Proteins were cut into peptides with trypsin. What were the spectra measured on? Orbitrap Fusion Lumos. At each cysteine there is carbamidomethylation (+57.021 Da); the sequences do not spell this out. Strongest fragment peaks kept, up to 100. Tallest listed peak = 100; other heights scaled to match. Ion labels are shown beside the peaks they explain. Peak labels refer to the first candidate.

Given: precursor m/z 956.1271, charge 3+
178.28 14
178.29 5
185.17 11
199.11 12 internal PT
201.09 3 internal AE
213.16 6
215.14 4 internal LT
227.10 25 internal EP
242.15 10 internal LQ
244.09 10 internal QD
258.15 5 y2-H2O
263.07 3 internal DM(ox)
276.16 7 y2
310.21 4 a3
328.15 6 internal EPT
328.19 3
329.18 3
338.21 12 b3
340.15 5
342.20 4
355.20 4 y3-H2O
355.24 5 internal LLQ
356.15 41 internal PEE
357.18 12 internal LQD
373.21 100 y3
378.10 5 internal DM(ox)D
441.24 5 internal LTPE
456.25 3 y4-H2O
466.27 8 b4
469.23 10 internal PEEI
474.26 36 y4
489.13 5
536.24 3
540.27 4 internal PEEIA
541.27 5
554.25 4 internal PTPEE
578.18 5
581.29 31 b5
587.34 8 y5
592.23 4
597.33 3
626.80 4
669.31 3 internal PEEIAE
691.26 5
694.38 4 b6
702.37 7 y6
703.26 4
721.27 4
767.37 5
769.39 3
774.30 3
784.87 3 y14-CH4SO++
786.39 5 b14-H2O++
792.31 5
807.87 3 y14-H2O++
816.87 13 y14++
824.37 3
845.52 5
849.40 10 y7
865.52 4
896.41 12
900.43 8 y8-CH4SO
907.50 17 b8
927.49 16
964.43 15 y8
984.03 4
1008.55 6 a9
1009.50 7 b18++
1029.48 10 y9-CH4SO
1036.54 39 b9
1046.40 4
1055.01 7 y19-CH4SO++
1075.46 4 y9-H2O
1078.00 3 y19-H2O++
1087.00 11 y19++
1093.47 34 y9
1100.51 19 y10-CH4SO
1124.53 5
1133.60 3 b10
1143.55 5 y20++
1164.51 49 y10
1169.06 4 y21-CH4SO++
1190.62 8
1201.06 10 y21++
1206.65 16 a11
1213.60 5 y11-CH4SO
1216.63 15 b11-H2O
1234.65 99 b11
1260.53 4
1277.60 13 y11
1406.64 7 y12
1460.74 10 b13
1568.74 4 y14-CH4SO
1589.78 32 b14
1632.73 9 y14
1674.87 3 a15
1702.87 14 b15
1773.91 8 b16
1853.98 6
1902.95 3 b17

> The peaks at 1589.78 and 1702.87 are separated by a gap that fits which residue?
Gap: 113.09 | Match: leucine or isoleucine (L/I) | Residue mass: 113.08

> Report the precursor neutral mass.
Take the m/z, subtract 1.00728, multiply what remains by 3, and you get 2865.359 Da.

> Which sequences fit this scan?
(pyro)-QLLQDLGREPTPEEIAEDM(ox)DLTPEK - 0.99

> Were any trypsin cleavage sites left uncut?
The enzyme failed to cut after R8, giving a count of 1.

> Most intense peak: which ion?
For m/z 373.21, the assignment is y3: the last 3 residues (PEK), charge 1+.

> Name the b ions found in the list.
b3, b4, b5, b6, b8, b9, b10, b11, b13, b14, b15, b16, b17 and b18.

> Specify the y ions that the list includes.
y2, y3, y4, y5, y6, y7, y8, y9, y10, y11, y12, y14, y19, y20 and y21.